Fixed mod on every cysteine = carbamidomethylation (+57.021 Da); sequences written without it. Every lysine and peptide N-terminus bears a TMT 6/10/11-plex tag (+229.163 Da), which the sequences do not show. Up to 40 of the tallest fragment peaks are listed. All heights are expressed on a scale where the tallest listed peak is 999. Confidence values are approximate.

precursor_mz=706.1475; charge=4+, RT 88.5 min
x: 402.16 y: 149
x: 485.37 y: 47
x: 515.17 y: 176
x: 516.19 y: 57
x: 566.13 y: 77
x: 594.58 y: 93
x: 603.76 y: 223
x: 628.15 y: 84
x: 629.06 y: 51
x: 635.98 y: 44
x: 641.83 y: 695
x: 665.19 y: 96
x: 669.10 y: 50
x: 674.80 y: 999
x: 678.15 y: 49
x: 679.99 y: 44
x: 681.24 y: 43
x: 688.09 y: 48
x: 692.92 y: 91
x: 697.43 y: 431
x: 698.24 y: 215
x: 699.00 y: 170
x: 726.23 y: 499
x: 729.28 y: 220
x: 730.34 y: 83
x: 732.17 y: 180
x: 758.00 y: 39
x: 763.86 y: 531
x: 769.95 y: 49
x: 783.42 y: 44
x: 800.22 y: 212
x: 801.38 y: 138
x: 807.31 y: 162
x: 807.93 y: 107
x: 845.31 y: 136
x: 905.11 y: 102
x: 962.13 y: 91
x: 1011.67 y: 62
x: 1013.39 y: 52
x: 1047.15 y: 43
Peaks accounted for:
402.16 y3
515.17 y4
628.15 y5
729.28 y6
800.22 y7
1013.39 y9
485.37 b7^2+
681.24 b11^2+
905.11 b15^2+
962.13 b16^2+
641.83 b16^3+
1011.67 b17^2+
674.80 b17^3+
1047.15 b18^2+
732.17 b19^3+
807.31 b21^3+
845.31 b22^3+
603.76 b15^3+ or b10-H2O^2+
516.19 y4 13C
730.34 y6 13C
801.38 y7 13C
Likeliest peptide: SGFTPLHIAAHYGNINVATLLLNR (prob. 90%)
PTMs: only the fixed ones | Monoisotopic mass: 2820.5602 Da | Bond coverage: 10 of 23 | Precursor neutral mass: 2820.561 Da | Order taken from the database: S1-H7, I8-H11, Y12-I15, N23-R24

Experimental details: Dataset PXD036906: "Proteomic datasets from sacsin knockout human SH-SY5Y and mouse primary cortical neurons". Source organism: Mus musculus. Enzymatic digestion was performed using trypsin. Fragment ions were generated by CID. MS2 resolution: low (0.5 m/z tolerance).